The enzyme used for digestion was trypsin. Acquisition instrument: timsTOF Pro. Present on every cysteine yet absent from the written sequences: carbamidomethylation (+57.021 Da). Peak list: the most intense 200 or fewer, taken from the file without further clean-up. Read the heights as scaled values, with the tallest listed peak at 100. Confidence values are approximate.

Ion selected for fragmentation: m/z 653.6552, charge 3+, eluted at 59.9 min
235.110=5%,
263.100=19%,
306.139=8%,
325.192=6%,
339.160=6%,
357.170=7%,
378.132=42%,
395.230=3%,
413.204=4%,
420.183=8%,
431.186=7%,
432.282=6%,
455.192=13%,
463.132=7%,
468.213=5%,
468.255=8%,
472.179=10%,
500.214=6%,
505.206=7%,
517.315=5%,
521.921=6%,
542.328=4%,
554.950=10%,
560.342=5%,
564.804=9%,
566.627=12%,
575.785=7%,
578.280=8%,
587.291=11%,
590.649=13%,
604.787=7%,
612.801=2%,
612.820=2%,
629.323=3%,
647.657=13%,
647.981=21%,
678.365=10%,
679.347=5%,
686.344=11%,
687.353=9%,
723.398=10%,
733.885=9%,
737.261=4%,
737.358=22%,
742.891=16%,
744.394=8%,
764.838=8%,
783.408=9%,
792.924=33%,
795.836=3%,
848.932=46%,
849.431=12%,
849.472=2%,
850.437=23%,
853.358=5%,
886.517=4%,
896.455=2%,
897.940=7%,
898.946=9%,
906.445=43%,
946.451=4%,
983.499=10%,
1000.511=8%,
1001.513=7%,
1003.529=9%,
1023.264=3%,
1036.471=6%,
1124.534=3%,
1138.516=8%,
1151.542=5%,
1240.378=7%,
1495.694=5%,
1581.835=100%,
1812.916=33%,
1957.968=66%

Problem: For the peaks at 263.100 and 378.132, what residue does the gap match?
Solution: Gap of 115.032 observed, consistent with residue mass 115.027 for aspartate (D).

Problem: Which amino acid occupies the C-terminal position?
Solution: That is lysine (K).

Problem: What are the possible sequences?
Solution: FDDPLNEKNYYQIATK
Confidence: very likely
Not ruled out: -

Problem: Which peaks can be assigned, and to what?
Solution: 1581.835: y13, 848.932: y14^2+, 906.445: y15^2+, 378.132: b3, 647.981: parent-17^3+, 263.100: b2, 742.891: y12^2+, 647.657: parent-18^3+, 455.192: internal YYQ, 849.431: y14^2+ isotope, 686.344: y11^2+, 723.398: y6, 983.499: y8-17, 733.885: y12-18^2+, 564.804: y9^2+, 1000.511: y8, 897.940: y15-17^2+, 1001.513: y8 isotope, 432.282: y4, 235.110: a2, 560.342: y5, 542.328: y5-18, 629.323: y10^2+

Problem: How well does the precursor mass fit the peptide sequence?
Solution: We calculate m/z 653.6547, so the error is +0.8 ppm.